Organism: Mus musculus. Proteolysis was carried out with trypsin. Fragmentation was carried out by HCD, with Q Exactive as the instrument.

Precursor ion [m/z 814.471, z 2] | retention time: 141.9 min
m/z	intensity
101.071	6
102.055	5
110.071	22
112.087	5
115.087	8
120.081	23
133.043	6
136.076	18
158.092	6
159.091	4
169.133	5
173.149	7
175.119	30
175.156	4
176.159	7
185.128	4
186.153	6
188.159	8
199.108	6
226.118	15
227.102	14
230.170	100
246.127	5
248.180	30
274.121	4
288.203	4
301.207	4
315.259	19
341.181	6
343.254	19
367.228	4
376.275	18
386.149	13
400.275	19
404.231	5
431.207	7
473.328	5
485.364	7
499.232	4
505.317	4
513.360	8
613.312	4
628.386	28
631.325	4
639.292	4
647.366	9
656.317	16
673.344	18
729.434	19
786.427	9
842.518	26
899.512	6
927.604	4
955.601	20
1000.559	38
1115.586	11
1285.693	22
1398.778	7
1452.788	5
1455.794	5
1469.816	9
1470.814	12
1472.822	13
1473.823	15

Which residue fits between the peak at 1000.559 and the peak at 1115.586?
A difference of 115.027 is observed; it matches aspartate (D), residue mass 115.027.

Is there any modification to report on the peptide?
Yes. On the peptide: a TMT 6/10/11-plex tag on the N-terminus and carbamidomethylation on C10.

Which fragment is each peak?
101.071 (imm Q), 112.087 (imm R-17), 133.043 (imm C(cam)), 158.092 (y1-17), 175.119 (y1), 226.118 (internal PQ), 230.170 (tag ion), 246.127 (internal C[+57.0215]L-28), 274.121 (internal C[+57.0215]L), 288.203 (y2), 315.259 (a1), 343.254 (b1), 386.149 (internal PQC[+57.0215]), 400.275 (b2), 431.207 (y3-17), 485.364 (a3), 499.232 (internal LPQC[+57.0215]), 513.360 (b3), 628.386 (b4), 656.317 (y5-17), 673.344 (y5), 729.434 (b5), 786.427 (y6), 842.518 (b6), 899.512 (y7), 927.604 (a7), 955.601 (b7), 1000.559 (y8), 1115.586 (y9), 1285.693 (y11)

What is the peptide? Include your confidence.
[+229.1629]-LGIDTLLPQC[+57.0215]LR, almost certain